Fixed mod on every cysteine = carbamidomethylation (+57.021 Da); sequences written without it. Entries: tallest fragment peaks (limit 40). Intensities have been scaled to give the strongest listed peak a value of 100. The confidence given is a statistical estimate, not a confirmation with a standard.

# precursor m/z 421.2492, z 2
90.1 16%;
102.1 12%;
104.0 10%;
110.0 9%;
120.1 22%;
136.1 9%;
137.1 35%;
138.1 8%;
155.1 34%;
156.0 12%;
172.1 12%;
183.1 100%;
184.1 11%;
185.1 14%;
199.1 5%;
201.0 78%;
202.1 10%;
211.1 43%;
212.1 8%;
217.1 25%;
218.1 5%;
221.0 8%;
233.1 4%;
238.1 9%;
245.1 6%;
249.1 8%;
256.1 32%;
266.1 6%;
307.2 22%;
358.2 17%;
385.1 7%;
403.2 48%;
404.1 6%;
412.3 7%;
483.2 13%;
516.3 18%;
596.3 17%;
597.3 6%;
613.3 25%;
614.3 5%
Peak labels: 155.1 is y1 +K(+8), 256.1 is y2 +T, 403.2 is y3 +F, 516.3 is y4 +I, 613.3 is y5 +P, 307.2 is y5^2, 137.1 is y1-H2O, 238.1 is y2-H2O, 385.1 is y3-H2O, 596.3 is y5-NH3, 211.1 is b2-H2O, 102.1 is a1, 201.0 is a2, 412.3 is parent-H2O^2, 120.1 is F immonium, 404.1 is y3 isotope, 597.3 is y5-NH3 isotope, 614.3 is y5 isotope
Potential peptides:
#1 EVPIFTK(+8) (prob. 99%)
Mods: a heavy SILAC label on K7; Elemental formula: C34[13C]6H64N6[15N]2O11; Error: +0.2 ppm; Bond coverage: 5 of 6

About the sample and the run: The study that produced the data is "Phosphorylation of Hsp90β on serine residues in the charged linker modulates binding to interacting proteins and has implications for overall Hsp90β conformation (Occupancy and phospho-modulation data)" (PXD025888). Sampled organism(s): Homo sapiens. Run on Orbitrap Fusion. Fragment tolerance: 0.5 m/z.